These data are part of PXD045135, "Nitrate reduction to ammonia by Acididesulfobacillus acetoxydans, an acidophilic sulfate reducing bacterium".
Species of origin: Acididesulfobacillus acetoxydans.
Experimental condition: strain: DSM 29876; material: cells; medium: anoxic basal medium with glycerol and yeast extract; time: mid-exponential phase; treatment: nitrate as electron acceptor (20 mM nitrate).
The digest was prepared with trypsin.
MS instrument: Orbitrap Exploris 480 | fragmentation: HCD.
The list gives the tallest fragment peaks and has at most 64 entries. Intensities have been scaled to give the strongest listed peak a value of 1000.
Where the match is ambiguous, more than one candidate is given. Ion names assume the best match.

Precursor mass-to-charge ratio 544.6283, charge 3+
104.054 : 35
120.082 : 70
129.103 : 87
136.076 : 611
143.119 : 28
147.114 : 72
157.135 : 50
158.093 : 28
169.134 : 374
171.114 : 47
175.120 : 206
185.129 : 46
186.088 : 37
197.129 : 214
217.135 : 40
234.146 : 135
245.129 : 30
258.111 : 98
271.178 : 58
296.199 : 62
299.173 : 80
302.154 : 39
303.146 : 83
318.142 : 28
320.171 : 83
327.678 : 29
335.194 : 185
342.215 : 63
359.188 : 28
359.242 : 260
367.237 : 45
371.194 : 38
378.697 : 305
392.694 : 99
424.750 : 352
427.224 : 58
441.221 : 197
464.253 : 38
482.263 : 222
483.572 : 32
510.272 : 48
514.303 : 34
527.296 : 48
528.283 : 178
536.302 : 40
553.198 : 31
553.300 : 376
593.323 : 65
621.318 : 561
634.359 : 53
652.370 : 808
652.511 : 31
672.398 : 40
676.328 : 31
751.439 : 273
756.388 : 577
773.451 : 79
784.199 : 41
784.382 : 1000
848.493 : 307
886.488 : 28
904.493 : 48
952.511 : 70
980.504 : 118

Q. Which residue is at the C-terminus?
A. Lysine [K].

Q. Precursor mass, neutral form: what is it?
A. Using (m/z − 1.00728) × 3, the mass is 1630.863 Da.

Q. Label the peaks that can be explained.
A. 147.114 y1 +K, 234.146 y2 +S, 335.194 y3 +T, 482.263 y4 +F, 553.300 y5 +A, 652.370 y6 +V, 751.439 y7 +V, 848.493 y8 +P, 424.750 y8^2+, 320.171 b2 +YR, 621.318 b5 +PFG, 784.382 b6 +Y, 392.694 b6^2+, 441.221 b7^2+ +P, 980.504 b8 +V, 129.103 y1-H2O, 464.253 y4-H2O, 634.359 y6-H2O, 303.146 b2-NH3, 302.154 b5-H2O^2+, 593.323 a5, 756.388 a6, 952.511 a8, 143.119 int(VA-CO), 169.134 int(PV-CO), 171.114 int(VA), 197.129 int(PV), 217.135 int(PF-CO), 245.129 int(PF), 296.199 int(PVV), 367.237 int(PVVA), 514.303 int(PVVAF), 120.082 imm F, 136.076 imm Y

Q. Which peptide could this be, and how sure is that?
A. YRPFGYPVVAFTSK, high

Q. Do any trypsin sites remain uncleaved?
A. Zero missed sites.